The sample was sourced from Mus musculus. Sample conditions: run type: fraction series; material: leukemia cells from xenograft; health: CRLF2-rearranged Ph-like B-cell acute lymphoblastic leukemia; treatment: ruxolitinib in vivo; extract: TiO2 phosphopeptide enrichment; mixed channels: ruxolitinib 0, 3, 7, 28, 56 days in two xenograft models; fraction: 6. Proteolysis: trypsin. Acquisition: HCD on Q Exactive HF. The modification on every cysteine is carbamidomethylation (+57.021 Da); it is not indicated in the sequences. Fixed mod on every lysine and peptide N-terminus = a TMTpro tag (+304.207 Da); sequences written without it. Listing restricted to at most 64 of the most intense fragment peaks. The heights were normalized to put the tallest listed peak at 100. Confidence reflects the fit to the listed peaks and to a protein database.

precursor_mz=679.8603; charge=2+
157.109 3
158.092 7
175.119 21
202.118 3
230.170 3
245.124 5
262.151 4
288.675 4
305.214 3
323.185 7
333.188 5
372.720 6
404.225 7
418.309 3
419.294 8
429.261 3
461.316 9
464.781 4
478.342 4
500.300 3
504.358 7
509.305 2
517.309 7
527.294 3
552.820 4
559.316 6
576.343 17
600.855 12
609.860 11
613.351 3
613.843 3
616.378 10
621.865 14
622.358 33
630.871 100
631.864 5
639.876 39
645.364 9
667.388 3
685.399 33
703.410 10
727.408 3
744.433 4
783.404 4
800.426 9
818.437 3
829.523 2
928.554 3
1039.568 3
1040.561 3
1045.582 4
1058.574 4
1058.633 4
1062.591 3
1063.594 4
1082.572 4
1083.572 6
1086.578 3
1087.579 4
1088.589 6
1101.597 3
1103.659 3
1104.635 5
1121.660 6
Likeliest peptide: RDS(ph)VLAASR
Assignment confidence: confident
Alternatives: -
Error: +1.5 ppm
Share of listed intensity explained: 52%
Bond coverage: 8 of 8
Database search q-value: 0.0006
Source protein: Inositol 1,4,5-trisphosphate-gated calcium channel ITPR1 (Itpr1, P11881)
Protein positions: 1586-1594
Observed mass: 1357.706 Da
Order taken from the database: none
Annotated peaks:
630.871	precursor-98(2+)
685.399	y7-98
175.119	y1
576.343	b2
616.378	y6
645.364	b3-98
800.426	y8-98
461.316	b1
517.309	y5
158.092	y1-17
404.225	y4
372.720	b4-98(2+)
559.316	b2-17
245.124	y2-17
333.188	y3
262.151	y2
464.781	b6-98(2+)
744.433	b4-98
157.109	y1-18
500.300	b7-98(2+)
429.261	b5-98(2+)
305.214	whole tag
928.554	b6-98